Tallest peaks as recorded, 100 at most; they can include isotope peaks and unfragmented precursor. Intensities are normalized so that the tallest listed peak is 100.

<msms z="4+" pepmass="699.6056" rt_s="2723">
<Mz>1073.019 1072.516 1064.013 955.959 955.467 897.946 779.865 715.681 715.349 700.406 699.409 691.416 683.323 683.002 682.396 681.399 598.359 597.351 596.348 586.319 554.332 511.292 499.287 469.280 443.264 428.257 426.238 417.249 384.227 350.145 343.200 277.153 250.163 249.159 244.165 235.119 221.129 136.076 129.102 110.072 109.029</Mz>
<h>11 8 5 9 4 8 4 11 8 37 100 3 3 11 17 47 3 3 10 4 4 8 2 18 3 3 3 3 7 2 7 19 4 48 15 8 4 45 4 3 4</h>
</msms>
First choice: YIYLVPHDASETARPINGPDSPGTPK
Confidence in the match: highly likely, 90%
Molecular formula: C125H191N33O40; Error: +0.2 ppm; Share of listed intensity explained: 44%; Source protein: Dipeptidyl-peptidase 5 (AFUA_2G09030, P0C959); Observed mass: 2794.393 Da
Marked peaks: y2 = 244.165 | y5 = 499.287 | y6 = 586.319 | y18++ = 897.946 | y19++ = 955.467 | y20+++ = 683.002 | y21++ = 1072.516 | y21+++ = 715.349 | b2 = 277.153 | y1-H2O = 129.102 | y4-H2O = 384.227 | y21-NH3++ = 1064.013 | a2 = 249.159 | PH internal = 235.119 | PHD internal = 350.145 | H immonium = 110.072 | Y immonium = 136.076 | a2 iso1 = 250.163 | y21+++ iso1 = 715.681 | y21++ iso1 = 1073.019

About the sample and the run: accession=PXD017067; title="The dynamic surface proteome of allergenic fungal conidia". Enzymatic digestion was performed using trypsin. Instrument used: Q Exactive.